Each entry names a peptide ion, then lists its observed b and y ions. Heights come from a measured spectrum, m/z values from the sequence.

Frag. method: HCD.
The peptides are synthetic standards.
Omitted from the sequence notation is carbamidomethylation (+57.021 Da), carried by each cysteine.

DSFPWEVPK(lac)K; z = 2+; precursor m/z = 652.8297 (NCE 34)
147.11 [4] y1
203.07 [6] b2
347.23 [7] y2
350.13 [1] b3
429.74 [2] y6++
444.28 [100] y3
447.19 [1] b4
478.27 [44] y7++
543.35 [21] y4
551.80 [3] y8++
672.39 [22] y5
762.31 [1] b6
858.47 [27] y6
955.52 [37] y7
1102.59 [1] y8

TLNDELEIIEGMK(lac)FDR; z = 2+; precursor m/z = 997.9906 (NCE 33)
175.12 [41] y1
215.14 [23] b2
290.15 [8] y2
329.18 [6] b3
437.21 [10] y3
444.21 [14] b4
573.25 [9] b5
637.33 [15] y4
686.34 [5] b6
768.37 [8] y5
815.38 [7] b7
825.39 [71] y6
928.46 [2] b8
954.43 [65] y7
1041.55 [1] b9
1067.52 [100] y8
1180.60 [71] y9
1309.65 [74] y10
1422.73 [44] y11
1551.77 [15] y12
1666.80 [13] y13
1780.84 [9] y14

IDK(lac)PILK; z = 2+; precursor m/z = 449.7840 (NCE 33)
147.11 [95] y1
229.12 [100] b2
260.20 [39] y2
373.28 [2] y3
393.24 [71] y6++
429.23 [9] b3
470.33 [27] y4
526.29 [17] b4
639.37 [3] b5
670.45 [6] y5
785.48 [24] y6

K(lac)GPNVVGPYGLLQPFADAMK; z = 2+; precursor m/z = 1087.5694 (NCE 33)
147.11 [7] y1
258.14 [13] b2
278.15 [7] y2
349.19 [11] y3
355.20 [4] b3
464.22 [10] y4
469.24 [21] b4
535.25 [9] y5
568.31 [40] b5
667.38 [15] b6
682.32 [4] y6
724.40 [7] b7
779.38 [100] y7
907.43 [9] y8
959.00 [2] y18++
1020.52 [15] y9
1041.54 [2] b10
1133.60 [4] y10
1154.62 [3] b11
1190.62 [13] y11
1267.70 [2] b12
1353.69 [3] y12
1395.76 [4] b13
1450.74 [23] y13
1507.76 [61] y14
1606.83 [22] y15
1705.90 [3] y16

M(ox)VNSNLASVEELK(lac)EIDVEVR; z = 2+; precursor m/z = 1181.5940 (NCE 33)
175.12 [41] y1
247.11 [34] b2
274.19 [26] y2
361.15 [25] b3
403.23 [14] y3
448.19 [9] b4
502.30 [54] y4
562.23 [13] b5
617.33 [42] y5
675.31 [28] b6
730.41 [28] y6
746.35 [9] b7
859.45 [52] y7
1059.57 [41] y8
1061.49 [7] b10
1172.65 [38] y9
1301.69 [29] y10
1430.74 [73] y11
1529.81 [42] y12
1616.84 [100] y13
1687.87 [86] y14
1800.96 [21] y15
1915.00 [9] y16

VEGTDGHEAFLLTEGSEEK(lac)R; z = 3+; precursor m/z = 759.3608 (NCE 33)
175.12 [22] y1
229.12 [18] b2
286.14 [4] b3
360.68 [2] y5++
375.24 [22] y2
387.19 [3] b4
448.69 [2] b9++
504.24 [2] y8++
504.28 [14] y3
522.23 [2] b10++
578.77 [4] b11++
633.32 [14] y4
696.29 [6] b7
720.35 [22] y5
777.37 [100] y6
825.34 [10] b8
896.37 [20] b9
906.42 [49] y7
1007.46 [74] y8
1024.48 [3] y18++
1043.44 [50] b10
1120.55 [19] y9
1156.53 [43] b11
1233.63 [4] y10
1269.61 [11] b12
1451.74 [2] y12

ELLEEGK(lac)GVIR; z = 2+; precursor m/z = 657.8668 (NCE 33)
175.12 [38] y1
243.13 [67] b2
288.20 [29] y2
356.22 [6] b3
444.29 [27] y4
644.41 [10] y5
701.43 [72] y6
830.47 [82] y7
959.52 [100] y8
1072.60 [56] y9

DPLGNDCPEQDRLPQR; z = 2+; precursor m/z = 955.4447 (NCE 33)
175.12 [12] y1
213.09 [2] b2
400.23 [10] y3
497.24 [3] b5
513.31 [7] y4
569.80 [3] y9++
649.82 [29] y10++
669.42 [12] y5
849.40 [3] y14++
897.93 [100] y15++
912.50 [3] y7
1126.45 [3] b10

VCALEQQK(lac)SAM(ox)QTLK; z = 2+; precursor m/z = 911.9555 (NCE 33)
147.11 [76] y1
260.20 [50] y2
361.24 [22] y3
489.30 [18] y4
636.34 [34] y5
707.38 [30] y6
794.41 [100] y7
994.52 [59] y8
1122.58 [34] y9
1250.64 [30] y10
1379.68 [60] y11

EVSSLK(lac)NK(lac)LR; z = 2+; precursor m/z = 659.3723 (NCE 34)
175.12 [44] y1
229.12 [18] b2
288.20 [21] y2
316.15 [4] b3
401.74 [6] y5++
458.28 [8] y6++
488.32 [17] y3
572.32 [5] b9++
602.36 [76] y4
802.48 [92] y5
915.56 [35] y6
1002.59 [41] y7
1089.63 [100] y8